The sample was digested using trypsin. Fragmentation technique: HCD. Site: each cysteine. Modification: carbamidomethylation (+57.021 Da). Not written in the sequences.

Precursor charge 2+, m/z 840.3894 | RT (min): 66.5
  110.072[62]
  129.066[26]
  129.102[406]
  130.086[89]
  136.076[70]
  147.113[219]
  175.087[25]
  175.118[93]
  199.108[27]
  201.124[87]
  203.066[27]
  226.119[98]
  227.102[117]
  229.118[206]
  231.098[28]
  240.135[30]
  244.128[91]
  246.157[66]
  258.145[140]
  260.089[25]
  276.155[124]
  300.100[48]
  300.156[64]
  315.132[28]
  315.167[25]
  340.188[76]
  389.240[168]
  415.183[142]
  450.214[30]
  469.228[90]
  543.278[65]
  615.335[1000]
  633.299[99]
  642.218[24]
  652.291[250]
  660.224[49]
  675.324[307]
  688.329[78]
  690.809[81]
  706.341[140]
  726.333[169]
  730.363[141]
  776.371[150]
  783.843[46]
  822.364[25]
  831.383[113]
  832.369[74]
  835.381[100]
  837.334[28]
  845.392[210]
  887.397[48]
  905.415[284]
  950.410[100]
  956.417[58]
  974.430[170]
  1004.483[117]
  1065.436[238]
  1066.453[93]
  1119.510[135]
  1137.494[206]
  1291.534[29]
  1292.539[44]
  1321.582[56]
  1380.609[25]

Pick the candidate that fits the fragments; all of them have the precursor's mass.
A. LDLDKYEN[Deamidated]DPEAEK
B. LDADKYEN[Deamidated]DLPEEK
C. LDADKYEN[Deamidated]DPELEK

C. Matched b and y ion counts: 5 for A, 20 for B and 22 for C.

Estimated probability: 99%
Ions assigned:
| m/z | ion |
|---|---|
| 129.102 | y1-H2O |
| 130.086 | y1-NH3 |
| 136.076 | imm. Y |
| 147.113 | y1 |
| 199.108 | int(PE-CO) |
| 201.124 | a2 |
| 227.102 | int(PE) |
| 229.118 | b2 |
| 244.128 | int(DK) |
| 258.145 | y2-H2O |
| 276.155 | y2 |
| 300.156 | b3 |
| 315.167 | int(ADK) |
| 340.188 | int(PEL) |
| 389.240 | y3 |
| 415.183 | b4 |
| 469.228 | int(PELE) |
| 543.278 | b5 |
| 615.335 | y5 |
| 633.299 | y10++ |
| 688.329 | b6-H2O |
| 690.809 | y11++ |
| 706.341 | b6 |
| 726.333 | y12++ |
| 730.363 | y6 |
| 783.843 | y13++ |
| 831.383 | precursor-H2O++ |
| 835.381 | b7 |
| 845.392 | y7 |
| 950.410 | b8 |
| 956.417 | y8-H2O |
| 974.430 | y8 |
| 1065.436 | b9 |
| 1137.494 | y9 |
| 1291.534 | b11 |
| 1292.539 | b11 iso1 |
| 1380.609 | y11 |